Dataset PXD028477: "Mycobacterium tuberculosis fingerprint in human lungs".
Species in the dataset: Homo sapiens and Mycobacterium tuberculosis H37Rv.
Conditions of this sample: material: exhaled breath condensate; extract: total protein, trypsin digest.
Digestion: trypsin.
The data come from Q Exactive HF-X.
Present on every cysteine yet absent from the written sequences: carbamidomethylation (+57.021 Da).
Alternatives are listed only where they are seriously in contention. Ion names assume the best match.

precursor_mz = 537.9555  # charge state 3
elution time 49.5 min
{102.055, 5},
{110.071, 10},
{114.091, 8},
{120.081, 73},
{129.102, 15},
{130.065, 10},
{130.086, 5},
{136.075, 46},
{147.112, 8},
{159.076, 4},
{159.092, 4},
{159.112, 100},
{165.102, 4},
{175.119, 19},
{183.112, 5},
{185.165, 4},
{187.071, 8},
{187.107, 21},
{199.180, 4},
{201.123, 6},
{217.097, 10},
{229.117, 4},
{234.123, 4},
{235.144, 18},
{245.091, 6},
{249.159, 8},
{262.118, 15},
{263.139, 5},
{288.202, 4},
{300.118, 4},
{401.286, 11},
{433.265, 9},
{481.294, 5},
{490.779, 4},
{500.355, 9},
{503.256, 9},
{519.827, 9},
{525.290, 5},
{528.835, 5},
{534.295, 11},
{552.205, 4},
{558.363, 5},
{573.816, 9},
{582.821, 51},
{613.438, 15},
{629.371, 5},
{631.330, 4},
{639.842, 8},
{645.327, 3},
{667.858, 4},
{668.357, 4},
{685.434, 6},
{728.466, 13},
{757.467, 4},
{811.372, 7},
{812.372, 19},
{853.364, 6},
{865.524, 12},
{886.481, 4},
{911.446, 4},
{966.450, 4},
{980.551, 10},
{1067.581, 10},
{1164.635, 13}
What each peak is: Imm-H (110.071) | Imm-F (120.081) | a(2) (159.112) | y(1) (175.119) | b(2) (187.107) | int DL-CO (201.123) | int DL (229.117) | int FN-CO (234.123) | int FN (262.118) | y(2) (288.202) | int PSD (300.118) | y(3) (401.286) | y(7)^2 (433.265) | y(8)^2 (490.779) | y(4) (500.355) | y(9)-H2O^2 (525.290) | y(9)^2 (534.295) | int PSDHD (552.205) | y(10)-H2O^2 (573.816) | y(10)^2 (582.821) | y(5) (613.438) | y(11)-NH3^2 (631.330) | y(11)^2 (639.842) | y(6) (728.466) | y(7) (865.524) | y(8) (980.551) | y(9) (1067.581) | y(10) (1164.635)
Top hit: SVFNPSDHDLVLIR (firm, 99%)
Precursor mass error: +1.9 ppm
Intensity explained: 62%
Bonds covered: 12 of 13
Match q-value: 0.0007
Species: Homo sapiens
Peptide ends: one end was not made by the enzyme